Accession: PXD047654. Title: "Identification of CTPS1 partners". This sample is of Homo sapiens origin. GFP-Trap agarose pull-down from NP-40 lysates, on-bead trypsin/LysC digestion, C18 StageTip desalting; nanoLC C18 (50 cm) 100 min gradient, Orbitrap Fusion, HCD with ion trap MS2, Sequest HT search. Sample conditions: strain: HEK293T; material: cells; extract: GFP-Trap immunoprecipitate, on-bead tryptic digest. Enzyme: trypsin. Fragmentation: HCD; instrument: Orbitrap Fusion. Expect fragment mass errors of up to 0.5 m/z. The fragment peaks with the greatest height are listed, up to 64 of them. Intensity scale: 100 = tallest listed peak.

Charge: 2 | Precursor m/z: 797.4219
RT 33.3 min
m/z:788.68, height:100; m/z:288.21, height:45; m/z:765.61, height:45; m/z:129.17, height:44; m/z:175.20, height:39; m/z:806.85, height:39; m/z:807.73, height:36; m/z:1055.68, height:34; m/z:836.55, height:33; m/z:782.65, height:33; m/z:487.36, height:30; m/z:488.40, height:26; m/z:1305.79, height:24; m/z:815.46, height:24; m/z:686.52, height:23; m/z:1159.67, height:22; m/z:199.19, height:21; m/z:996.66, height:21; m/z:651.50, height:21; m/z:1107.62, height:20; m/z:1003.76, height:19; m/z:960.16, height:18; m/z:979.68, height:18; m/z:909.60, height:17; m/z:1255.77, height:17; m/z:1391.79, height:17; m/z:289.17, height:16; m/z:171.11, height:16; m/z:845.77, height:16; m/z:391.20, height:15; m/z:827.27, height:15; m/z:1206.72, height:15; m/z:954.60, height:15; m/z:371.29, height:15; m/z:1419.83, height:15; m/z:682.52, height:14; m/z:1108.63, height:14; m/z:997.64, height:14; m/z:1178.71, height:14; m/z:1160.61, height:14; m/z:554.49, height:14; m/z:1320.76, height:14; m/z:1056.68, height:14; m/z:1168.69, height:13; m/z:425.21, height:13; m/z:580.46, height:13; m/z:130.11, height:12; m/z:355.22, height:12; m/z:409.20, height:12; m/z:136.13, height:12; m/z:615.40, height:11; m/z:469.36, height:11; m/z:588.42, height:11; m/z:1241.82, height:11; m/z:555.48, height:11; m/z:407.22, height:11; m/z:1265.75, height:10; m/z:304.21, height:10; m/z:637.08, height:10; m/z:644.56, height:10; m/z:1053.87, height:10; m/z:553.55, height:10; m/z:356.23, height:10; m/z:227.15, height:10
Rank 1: SSFSITREAQVNVR (99%)
PTMs: none
Formula: C67H112N22O23
Precursor error: +1.4 ppm
Share of listed intensity explained: 42%
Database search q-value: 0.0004
Protein's organism: Homo sapiens
Measured neutral mass: 1592.829 Da
Identified fragments:
y1	175.20
b3-18	304.21
y3-17	371.29
b4-18	391.20
b4	409.20
y4-18	469.36
y4	487.36
b10^2	554.49
y5	615.40
y11^2	637.08
y6	686.52
precursor-18^2	788.68
y7	815.46
y8-17	954.60
b9	979.68
y9-17	1055.68
y9-17 iso1	1056.68
b10	1107.62
b10 iso1	1108.63
y10-17	1168.69
a11	1178.71
b11	1206.72
y11-17	1255.77
b12	1320.76
a13	1391.79
y12 or b13	1419.83